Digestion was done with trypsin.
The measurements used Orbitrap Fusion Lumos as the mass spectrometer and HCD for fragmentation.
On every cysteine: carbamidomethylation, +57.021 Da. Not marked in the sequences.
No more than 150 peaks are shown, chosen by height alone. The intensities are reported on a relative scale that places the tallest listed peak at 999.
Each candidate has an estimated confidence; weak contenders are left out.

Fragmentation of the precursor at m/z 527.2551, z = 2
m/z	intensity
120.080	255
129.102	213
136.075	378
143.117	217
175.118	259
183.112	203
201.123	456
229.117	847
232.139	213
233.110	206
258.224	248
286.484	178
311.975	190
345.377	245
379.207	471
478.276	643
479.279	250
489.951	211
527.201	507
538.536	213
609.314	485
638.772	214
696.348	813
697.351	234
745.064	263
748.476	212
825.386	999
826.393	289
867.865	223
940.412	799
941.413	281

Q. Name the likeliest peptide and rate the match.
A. IDESMVFGR (99%)

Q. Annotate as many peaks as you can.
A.
immonium F	120.080
y1	175.118
a2	201.123
b2	229.117
y2	232.139
y3	379.207
y4	478.276
y4 M+1	479.279
y5	609.314
y6	696.348
y6 M+1	697.351
y7	825.386
y7 M+1	826.393
y8	940.412
y8 M+1	941.413

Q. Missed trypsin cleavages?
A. It has none.

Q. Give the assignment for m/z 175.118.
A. m/z 175.118: y1, the last residue (R), charge 1+.